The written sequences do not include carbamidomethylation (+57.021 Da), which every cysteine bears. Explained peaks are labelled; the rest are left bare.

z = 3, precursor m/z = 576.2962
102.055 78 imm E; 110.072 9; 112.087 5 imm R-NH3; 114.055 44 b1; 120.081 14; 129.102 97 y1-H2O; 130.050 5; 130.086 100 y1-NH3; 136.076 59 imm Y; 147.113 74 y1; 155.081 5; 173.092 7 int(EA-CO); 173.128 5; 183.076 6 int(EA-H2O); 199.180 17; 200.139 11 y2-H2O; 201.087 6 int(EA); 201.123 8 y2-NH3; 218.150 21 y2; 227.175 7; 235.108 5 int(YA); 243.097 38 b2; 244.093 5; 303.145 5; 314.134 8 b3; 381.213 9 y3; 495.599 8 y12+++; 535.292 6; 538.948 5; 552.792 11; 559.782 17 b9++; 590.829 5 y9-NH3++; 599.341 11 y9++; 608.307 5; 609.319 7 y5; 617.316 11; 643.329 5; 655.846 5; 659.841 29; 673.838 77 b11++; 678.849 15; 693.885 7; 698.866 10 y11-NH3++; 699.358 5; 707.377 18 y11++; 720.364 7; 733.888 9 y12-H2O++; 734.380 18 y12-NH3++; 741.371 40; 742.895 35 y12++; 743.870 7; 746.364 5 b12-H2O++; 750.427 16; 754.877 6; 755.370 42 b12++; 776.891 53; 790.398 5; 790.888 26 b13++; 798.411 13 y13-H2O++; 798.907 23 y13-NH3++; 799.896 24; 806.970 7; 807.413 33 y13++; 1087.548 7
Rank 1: (ac)-AEASERLYRVEYAK, probability 99%
Theoretical neutral mass: 1725.8686 Da
Error: -1.1 ppm
Matched intensity: 73%
Observed mass: 1725.867 Da
Order not shown by the fragments: S4-E5, R6-R9, V10-E11

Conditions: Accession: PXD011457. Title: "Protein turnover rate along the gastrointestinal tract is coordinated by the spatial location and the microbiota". The specimen is from Mus musculus. Proteolysis was carried out with trypsin. Fragmentation technique: HCD.